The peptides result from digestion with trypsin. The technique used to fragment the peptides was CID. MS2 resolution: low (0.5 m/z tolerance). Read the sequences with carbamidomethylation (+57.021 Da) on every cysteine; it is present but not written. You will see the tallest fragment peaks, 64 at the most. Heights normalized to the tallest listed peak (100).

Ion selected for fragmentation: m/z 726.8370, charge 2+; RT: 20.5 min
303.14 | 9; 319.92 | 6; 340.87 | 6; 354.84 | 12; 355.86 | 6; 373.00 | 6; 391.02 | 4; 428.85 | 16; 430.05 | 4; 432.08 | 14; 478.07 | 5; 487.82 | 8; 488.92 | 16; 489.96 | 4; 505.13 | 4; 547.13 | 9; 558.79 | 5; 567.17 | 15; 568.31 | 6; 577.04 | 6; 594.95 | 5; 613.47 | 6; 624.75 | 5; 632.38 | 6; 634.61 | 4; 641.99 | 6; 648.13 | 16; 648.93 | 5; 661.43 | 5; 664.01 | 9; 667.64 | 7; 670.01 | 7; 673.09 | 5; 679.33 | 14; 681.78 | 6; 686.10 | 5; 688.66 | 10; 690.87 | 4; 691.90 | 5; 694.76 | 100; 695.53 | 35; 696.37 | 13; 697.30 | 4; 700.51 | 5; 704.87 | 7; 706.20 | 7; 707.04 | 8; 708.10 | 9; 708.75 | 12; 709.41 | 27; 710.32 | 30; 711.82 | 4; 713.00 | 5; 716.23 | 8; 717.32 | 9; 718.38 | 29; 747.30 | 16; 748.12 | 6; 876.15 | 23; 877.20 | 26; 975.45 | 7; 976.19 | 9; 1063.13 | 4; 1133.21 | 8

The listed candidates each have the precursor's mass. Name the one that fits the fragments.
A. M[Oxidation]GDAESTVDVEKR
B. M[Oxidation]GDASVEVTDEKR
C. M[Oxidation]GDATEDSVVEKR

Candidate B.

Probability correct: 99%
Fragment annotation: y2 (303.14); y3 (432.08); y4 (547.13); y5 (648.13); y6 (747.30); y8 (975.45); y10^2 (567.17); y11^2 (624.75); b3 (319.92); b4 (391.02); b5 (478.07); b6 (577.04); b7 (706.20); b4-H2O (373.00); y6 iso1 (748.12)